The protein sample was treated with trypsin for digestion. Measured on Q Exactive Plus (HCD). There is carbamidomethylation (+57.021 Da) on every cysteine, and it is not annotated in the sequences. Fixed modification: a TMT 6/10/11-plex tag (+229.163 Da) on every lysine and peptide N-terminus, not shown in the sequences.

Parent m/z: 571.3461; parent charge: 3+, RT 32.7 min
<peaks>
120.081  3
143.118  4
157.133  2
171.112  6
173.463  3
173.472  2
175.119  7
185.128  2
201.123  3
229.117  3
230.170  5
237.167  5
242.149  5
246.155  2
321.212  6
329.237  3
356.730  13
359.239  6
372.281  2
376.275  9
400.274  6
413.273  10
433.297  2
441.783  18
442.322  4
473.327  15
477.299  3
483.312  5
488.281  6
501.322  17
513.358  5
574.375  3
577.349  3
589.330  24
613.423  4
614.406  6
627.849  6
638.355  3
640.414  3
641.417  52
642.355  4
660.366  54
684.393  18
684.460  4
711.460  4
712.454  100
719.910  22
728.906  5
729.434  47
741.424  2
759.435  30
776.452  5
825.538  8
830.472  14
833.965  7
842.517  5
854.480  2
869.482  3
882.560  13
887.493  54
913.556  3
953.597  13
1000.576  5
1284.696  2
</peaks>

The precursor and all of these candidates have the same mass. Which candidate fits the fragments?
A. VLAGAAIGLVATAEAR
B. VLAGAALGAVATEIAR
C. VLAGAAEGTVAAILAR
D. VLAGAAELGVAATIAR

Option B. b and y ion matches: 12 for A, 18 for B, 10 for C and 9 for D.

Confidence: 99%
Interpreted peaks: {"143.118": "LG-CO internal", "157.133": "LA-CO internal", "171.112": "LG internal", "175.119": "y1", "185.128": "LA internal", "230.170": "cleaved tag", "242.149": "LAG internal", "246.155": "y2", "329.237": "b1", "359.239": "y3", "442.322": "b2", "488.281": "y4", "513.358": "b3", "589.330": "y5", "613.423": "a5", "641.417": "b5", "642.355": "y6-H2O", "660.366": "y6", "684.460": "a6", "712.454": "b6", "741.424": "y7-H2O", "759.435": "y7", "825.538": "b7", "830.472": "y8", "869.482": "y9-H2O", "882.560": "b8", "887.493": "y9", "953.597": "b9", "1000.576": "y10"}